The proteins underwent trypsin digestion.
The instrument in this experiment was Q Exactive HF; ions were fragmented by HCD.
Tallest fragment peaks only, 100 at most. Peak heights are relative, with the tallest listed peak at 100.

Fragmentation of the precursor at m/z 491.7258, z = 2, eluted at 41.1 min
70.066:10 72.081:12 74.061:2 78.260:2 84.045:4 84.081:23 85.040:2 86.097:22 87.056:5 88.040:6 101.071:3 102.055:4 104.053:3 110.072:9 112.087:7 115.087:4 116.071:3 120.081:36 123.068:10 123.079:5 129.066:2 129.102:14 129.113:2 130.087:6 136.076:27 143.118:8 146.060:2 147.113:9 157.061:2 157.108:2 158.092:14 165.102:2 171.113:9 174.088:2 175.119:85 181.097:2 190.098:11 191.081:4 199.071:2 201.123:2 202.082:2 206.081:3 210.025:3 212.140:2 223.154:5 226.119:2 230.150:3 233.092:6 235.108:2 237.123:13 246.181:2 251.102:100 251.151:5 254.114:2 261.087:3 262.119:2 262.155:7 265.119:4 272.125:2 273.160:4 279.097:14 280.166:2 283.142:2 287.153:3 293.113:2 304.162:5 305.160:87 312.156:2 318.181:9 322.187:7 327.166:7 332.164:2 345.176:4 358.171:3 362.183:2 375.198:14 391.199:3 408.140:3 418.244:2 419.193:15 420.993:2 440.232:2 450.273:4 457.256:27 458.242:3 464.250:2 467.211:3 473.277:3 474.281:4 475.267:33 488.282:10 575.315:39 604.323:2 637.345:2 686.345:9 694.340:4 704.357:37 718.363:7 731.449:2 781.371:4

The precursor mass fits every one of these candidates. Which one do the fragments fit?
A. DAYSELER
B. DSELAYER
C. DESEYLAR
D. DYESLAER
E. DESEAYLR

D fits best.

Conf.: 99%
Peak assignments:
a2	251.102
y1	175.119
y5	575.315
y6	704.357
imm(Y)	136.076
imm(L/I)	86.097
y1-NH3	158.092
y3	375.198
b2	279.097
y4	488.282
y6-H2O	686.345
imm(R-NH3)	112.087
a1	88.040
y2	304.162
imm(E)	102.055
int YE-CO	265.119
imm(E-H2O)	84.045
b2-H2O	261.087
b3	408.140
y3-NH3	358.171
int SL	201.123
y1-H2O	157.108
int YE	293.113
imm(R)	129.113